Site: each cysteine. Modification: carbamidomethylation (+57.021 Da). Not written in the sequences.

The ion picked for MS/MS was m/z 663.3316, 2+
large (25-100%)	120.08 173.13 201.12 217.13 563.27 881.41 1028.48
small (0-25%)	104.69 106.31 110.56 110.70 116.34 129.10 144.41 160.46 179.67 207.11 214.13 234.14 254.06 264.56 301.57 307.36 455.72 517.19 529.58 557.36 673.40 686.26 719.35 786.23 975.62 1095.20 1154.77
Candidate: ISPFGGPYCISK, 0.90
Chemical formula: C61H92N14O17S
From protein: Dehydrogenase/reductase (SDR family) member 9 (DHRS9, A0A671TML1)
Observed mass: 1324.649 Da
Order not fixed by the main ion series: I1-S2, G5-I10, S11-K12
Identified fragments:
234.14	y2
881.41	y8
1028.48	y9
563.27	y10(2+)
201.12	b2
129.10	y1-18
173.13	a2
120.08	immonium F

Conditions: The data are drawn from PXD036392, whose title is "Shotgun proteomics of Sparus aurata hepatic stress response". In terms of species, the sample is from Sparus aurata. Experimental condition: material: liver; trial: net handling; time: 45 days. Protease used: trypsin. The instrument used was Q Exactive.